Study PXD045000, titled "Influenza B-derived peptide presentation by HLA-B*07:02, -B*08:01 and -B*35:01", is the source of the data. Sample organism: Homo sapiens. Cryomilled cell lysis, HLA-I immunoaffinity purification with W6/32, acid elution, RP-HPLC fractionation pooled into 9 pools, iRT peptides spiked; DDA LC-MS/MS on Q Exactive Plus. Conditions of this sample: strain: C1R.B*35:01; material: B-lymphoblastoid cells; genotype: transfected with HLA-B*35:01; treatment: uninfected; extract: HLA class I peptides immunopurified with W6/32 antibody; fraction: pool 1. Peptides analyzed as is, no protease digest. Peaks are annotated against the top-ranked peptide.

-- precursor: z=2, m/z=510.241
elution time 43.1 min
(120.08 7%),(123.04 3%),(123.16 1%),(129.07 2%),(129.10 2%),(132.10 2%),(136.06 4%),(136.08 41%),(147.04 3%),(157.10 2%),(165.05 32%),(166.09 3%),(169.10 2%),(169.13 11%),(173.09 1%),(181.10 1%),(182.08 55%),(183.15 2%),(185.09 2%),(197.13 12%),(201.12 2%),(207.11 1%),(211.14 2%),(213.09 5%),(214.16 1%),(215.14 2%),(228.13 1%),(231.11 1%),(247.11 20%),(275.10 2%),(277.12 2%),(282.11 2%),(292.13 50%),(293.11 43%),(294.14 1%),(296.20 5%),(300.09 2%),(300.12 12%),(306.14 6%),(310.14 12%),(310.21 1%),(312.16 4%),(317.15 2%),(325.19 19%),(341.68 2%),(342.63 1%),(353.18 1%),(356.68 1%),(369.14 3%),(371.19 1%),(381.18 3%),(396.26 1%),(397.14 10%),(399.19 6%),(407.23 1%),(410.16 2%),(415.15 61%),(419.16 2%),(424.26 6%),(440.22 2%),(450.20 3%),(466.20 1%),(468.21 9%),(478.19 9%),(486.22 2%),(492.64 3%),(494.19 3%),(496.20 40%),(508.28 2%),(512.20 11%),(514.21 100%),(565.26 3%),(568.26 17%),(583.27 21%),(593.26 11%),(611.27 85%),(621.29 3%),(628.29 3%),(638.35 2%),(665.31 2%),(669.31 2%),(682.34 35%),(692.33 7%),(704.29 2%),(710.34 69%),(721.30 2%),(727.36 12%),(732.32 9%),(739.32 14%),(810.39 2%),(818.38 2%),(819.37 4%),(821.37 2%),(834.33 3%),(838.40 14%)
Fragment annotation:
182.08: y1
310.14: y2
621.29: y5
197.13: b2
312.16: b3
399.19: b4
514.21: b5
611.27: b6
710.34: b7
838.40: b8
292.13: y2-H2O
293.11: y2-NH3
294.14: b3-H2O
381.18: b4-H2O
496.20: b5-H2O
593.26: b6-H2O
692.33: b7-H2O
821.37: b8-NH3
169.13: a2
371.19: a4
486.22: a5
583.27: a6
682.34: a7
810.39: a8
185.09: internal PD-CO
213.09: internal PD
228.13: internal VQ
282.11: internal PDS-H2O
300.12: internal PDS
325.19: internal PVQ
415.15: internal PDSD
440.22: internal DPVQ
512.20: internal PDSDP
136.08: imm(Y)
Proposed peptide: VPDSDPVQY
ID confidence: 90%
Other candidates: PVDSDPVQY (5%)
Chemical formula: C45H66N10O17
Share of listed intensity explained: 74%
Cleavages seen: 7 of 8
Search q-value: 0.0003
Taxon: Homo sapiens
Residues the ladder does not order: V1-P2